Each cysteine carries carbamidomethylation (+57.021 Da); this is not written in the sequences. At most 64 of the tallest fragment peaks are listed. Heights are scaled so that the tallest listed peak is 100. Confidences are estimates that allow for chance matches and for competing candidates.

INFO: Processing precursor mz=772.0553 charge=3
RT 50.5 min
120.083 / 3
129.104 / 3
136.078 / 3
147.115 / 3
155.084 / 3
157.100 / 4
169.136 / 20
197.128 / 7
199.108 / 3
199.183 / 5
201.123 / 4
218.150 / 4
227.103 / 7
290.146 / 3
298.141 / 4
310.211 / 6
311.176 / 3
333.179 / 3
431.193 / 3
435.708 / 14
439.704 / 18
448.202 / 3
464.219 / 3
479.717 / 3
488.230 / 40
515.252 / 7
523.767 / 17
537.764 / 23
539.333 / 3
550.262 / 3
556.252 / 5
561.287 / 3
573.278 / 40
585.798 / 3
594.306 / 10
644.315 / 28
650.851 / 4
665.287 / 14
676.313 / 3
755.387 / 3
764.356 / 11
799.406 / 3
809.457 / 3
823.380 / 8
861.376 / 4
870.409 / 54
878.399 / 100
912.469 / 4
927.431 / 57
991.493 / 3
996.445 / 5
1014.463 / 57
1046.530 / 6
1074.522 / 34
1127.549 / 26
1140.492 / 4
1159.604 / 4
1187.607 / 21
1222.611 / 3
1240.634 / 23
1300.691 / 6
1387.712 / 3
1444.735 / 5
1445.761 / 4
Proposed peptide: TRYEDVNPVLLSGPEAPWRD - confident
PTMs: none
Bond coverage: 13 of 19
Source protein: Multiple inositol polyphosphate phosphatase 1 (MINPP1, Q9UNW1)
Protein's organism: Homo sapiens
Marked peaks:
120.083 / 3 <none>
129.104 / 3 <none>
136.078 / 3 <imm Y>
147.115 / 3 <none>
155.084 / 3 <none>
157.100 / 4 <none>
169.136 / 20 <none>
197.128 / 7 <int PV>
199.108 / 3 <int PE-CO>
199.183 / 5 <none>
201.123 / 4 <int LS>
218.150 / 4 <none>
227.103 / 7 <int PE>
290.146 / 3 <y2>
298.141 / 4 <int PEA>
310.211 / 6 <int PVL>
311.176 / 3 <none>
333.179 / 3 <none>
431.193 / 3 <b7-NH3++>
435.708 / 14 <y7++>
439.704 / 18 <b7++>
448.202 / 3 <none>
464.219 / 3 <y8++>
479.717 / 3 <b8-NH3++>
488.230 / 40 <b8++>
515.252 / 7 <none>
523.767 / 17 <none>
537.764 / 23 <b9++>
539.333 / 3 <none>
550.262 / 3 <b4>
556.252 / 5 <y4-NH3>
561.287 / 3 <none>
573.278 / 40 <y4>
585.798 / 3 <b10-NH3++>
594.306 / 10 <b10++>
644.315 / 28 <y5>
650.851 / 4 <b11++>
665.287 / 14 <b5>
676.313 / 3 <none>
755.387 / 3 <none>
764.356 / 11 <b6>
799.406 / 3 <none>
809.457 / 3 <none>
823.380 / 8 <none>
861.376 / 4 <b7-NH3>
870.409 / 54 <y7>
878.399 / 100 <b7>
912.469 / 4 <none>
927.431 / 57 <y8>
991.493 / 3 <none>
996.445 / 5 <y9-H2O>
1014.463 / 57 <y9>
1046.530 / 6 <a9>
1074.522 / 34 <b9>
1127.549 / 26 <y10>
1140.492 / 4 <none>
1159.604 / 4 <a10>
1187.607 / 21 <b10>
1222.611 / 3 <y11-H2O>
1240.634 / 23 <y11>
1300.691 / 6 <b11>
1387.712 / 3 <b12>
1444.735 / 5 <b13>
1445.761 / 4 <none>

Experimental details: The origin of the sample is Homo sapiens. Fragmentation = HCD.